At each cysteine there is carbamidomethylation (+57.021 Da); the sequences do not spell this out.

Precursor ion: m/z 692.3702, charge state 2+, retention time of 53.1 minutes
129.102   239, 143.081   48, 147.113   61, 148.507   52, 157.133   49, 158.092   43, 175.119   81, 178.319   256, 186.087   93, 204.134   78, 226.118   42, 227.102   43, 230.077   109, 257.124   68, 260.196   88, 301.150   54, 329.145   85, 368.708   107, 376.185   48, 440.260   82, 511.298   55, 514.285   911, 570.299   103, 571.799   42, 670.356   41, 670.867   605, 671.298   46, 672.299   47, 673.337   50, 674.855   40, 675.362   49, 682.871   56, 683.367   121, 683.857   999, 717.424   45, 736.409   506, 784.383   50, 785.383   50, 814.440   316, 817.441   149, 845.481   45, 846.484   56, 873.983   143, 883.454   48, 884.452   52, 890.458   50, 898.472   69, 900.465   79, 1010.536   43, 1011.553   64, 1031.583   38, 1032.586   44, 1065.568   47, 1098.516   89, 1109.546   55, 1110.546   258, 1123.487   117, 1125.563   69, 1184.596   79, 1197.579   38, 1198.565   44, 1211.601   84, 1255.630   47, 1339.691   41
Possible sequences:
1) KAFFSQSLGVDGK (prob. 0.99)
Elemental formula: C63H98N16O19 | Error: +4.6 ppm | Intensity explained: 25% | Bonds covered: 7 of 12 | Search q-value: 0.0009 | Observed mass: 1382.726 Da | Order not shown by the fragments: S5-Q6, S7-V10
Ion assignments:
129.102   239 "y1-H2O", 143.081   48 "?", 147.113   61 "y1", 148.507   52 "?", 157.133   49 "?", 158.092   43 "?", 175.119   81 "?", 178.319   256 "?", 186.087   93 "?", 204.134   78 "y2", 226.118   42 "?", 227.102   43 "?", 230.077   109 "?", 257.124   68 "?", 260.196   88 "?", 301.150   54 "y3-H2O", 329.145   85 "internal GVDG", 368.708   107 "?", 376.185   48 "?", 440.260   82 "?", 511.298   55 "?", 514.285   911 "?", 570.299   103 "?", 571.799   42 "?", 670.356   41 "?", 670.867   605 "?", 671.298   46 "?", 672.299   47 "?", 673.337   50 "?", 674.855   40 "?", 675.362   49 "y7", 682.871   56 "?", 683.367   121 "p-H2O 2+", 683.857   999 "p-NH3 2+", 717.424   45 "?", 736.409   506 "?", 784.383   50 "?", 785.383   50 "?", 814.440   316 "?", 817.441   149 "?", 845.481   45 "?", 846.484   56 "?", 873.983   143 "?", 883.454   48 "?", 884.452   52 "?", 890.458   50 "y9", 898.472   69 "?", 900.465   79 "?", 1010.536   43 "?", 1011.553   64 "?", 1031.583   38 "?", 1032.586   44 "?", 1065.568   47 "b10", 1098.516   89 "?", 1109.546   55 "?", 1110.546   258 "?", 1123.487   117 "?", 1125.563   69 "?", 1184.596   79 "y11", 1197.579   38 "?", 1198.565   44 "?", 1211.601   84 "?", 1255.630   47 "y12", 1339.691   41 "?"

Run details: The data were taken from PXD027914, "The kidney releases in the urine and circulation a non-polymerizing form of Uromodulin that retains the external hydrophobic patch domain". Sample details: organism: Homo sapiens; method: Orbitrap Fusion Lumos, trypsin digest, EThcD. The protein sample was treated with trypsin for digestion. Fragmentation by HCD.